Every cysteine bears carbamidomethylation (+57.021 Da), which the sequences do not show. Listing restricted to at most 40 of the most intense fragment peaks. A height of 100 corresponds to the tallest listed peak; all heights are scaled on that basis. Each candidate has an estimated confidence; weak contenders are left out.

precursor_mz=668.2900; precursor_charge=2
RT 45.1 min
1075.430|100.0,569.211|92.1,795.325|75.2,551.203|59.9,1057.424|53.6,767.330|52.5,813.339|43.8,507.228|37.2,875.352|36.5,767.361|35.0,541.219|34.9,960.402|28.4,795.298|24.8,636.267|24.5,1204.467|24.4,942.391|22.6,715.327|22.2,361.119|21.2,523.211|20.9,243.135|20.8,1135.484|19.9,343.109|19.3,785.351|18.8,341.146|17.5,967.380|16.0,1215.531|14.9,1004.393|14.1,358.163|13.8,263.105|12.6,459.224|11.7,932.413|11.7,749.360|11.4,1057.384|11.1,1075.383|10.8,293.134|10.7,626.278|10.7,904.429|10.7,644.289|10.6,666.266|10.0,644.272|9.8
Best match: EACAHPFFDEL
Confidence: 0.99
Modifications: only the fixed ones
Molecular formula: C60H82N14O19S
Calculated monoisotopic mass: 1334.5601 Da
Error: +4.0 ppm
Share of listed intensity explained: 68%
Backbone bonds with an ion: 9 of 10
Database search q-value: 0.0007
Observed mass: 1334.565 Da
Labelled peaks:
767.361: y6
904.429: y7
1135.484: y9
361.119: b3
569.211: b5
666.266: b6
813.339: b7
960.402: b8
1075.430: b9
1204.467: b10
243.135: y2-H2O
358.163: y3-H2O
749.360: y6-H2O
343.109: b3-H2O
551.203: b5-H2O
795.325: b7-H2O
942.391: b8-H2O
1057.424: b9-H2O
541.219: a5
932.413: a8
263.105: internal FD
636.267: internal PFFDE

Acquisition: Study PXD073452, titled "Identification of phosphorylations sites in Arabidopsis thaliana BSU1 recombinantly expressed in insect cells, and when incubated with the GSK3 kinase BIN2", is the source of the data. In terms of species, the sample is from Arabidopsis thaliana. Digestion protease: chymotrypsin.